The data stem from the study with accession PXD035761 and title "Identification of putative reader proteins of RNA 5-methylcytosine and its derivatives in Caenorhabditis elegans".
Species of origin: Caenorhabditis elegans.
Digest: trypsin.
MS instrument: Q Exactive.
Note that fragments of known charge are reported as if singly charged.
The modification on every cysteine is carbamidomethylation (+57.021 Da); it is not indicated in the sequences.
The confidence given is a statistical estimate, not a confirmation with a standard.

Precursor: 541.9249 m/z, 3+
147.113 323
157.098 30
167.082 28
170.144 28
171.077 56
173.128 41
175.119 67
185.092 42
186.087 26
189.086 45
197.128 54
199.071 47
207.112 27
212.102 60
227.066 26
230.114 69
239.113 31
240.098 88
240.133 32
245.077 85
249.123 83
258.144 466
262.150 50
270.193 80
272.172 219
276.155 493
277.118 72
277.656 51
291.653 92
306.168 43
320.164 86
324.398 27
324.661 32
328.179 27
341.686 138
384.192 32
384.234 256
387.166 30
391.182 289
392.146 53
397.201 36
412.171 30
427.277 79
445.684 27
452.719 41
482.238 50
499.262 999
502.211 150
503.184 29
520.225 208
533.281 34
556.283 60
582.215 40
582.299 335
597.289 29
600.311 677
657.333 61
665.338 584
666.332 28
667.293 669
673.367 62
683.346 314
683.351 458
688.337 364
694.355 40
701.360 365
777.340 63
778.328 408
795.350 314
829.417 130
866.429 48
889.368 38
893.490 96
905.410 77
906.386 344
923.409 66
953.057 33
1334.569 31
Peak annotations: 147.113 [y1 +K], 276.155 [y2 +E], 391.182 [y3 +D], 520.225 [y4 +E], 667.293 [y5 +F], 795.350 [y6 +Q], 923.409 [y7 +Q], 270.193 [b2 +RL], 384.234 [b3 +N], 499.262 [b4 +D], 600.311 [b5 +T], 701.360 [b6 +T], 829.417 [b7 +Q], 258.144 [y2-H2O], 502.211 [y4-H2O], 777.340 [y6-H2O], 778.328 [y6-NH3], 906.386 [y7-NH3], 482.238 [b4-NH3], 582.299 [b5-H2O], 291.653 [b5-H2O++], 683.346 [b6-H2O], 673.367 [a6], 212.102 [internal-TQ-H2O], 227.066 [internal-ED-H2O], 230.114 [internal-TQ], 245.077 [internal-ED], 249.123 [internal-FE-CO], 277.118 [internal-FE], 392.146 [internal-FED]
Top hit: RLNDTTQQFEDEK [0.99]
Calculated monoisotopic mass: 1622.7536 Da | Precursor mass error: -0.5 ppm | Intensity explained: 68% | Backbone bonds with an ion: 11 of 12 | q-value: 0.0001 | From protein: Myosin-11 (nmy-1, Q20641) | Position in protein: 1844-1856 | Observed mass: 1622.753 Da